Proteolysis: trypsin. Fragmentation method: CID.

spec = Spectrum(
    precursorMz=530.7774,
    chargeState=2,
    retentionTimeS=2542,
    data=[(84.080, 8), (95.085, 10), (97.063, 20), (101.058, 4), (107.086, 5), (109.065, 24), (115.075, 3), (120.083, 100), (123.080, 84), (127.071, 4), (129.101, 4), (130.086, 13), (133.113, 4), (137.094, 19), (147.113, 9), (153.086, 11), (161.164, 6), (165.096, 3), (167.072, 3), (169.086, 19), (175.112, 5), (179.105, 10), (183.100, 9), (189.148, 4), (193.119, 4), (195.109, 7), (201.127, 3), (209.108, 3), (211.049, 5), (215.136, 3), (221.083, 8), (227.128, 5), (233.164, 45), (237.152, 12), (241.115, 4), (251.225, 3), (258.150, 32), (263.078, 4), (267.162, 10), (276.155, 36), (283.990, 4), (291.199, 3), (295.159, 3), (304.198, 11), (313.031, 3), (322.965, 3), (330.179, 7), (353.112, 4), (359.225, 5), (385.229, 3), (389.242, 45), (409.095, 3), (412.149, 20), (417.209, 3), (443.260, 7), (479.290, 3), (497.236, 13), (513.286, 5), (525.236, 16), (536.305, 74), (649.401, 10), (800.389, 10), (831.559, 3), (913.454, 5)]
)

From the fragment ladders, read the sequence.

Precursor m/z = 530.7774, charge = 2+, neutral mass = 1059.540 Da.

y-ion series, C-terminus onward, starting at 19.018 (water plus a proton):
y1 147.113: +128.095 = K
y2 276.155: +129.042 = E
y3 389.242: +113.087 = L/I
y4 536.305: +147.063 = F
y5 649.401: +113.096 = L/I
y6 800.389: +150.988 = C(+47.98)
y7 913.454: +113.065 = L/I
What is left from the last y ion to MH+: 147.09 = F

From a start of one proton (1.007), the b ions read from the N-terminal end:
b ion 412.149: +411.142 = a gap, left open
b ion 525.236: +113.087 = L/I

Spectrum assigned to FLC[Trioxidation]IFLEK (calc. 1059.531 Da). The steps do not tell L from I, so the letters chosen there are not shown by the ladders.

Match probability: 90%
Identified fragments:
ion	m/z
y1	147.113
y2	276.155
y3	389.242
y4	536.305
y5	649.401
y6	800.389
y7	913.454
b3	412.149
b4	525.236
y1-H2O	129.101
y1-NH3	130.086
y2-H2O	258.150
a2	233.164
immonium K-NH3	84.080
immonium F	120.083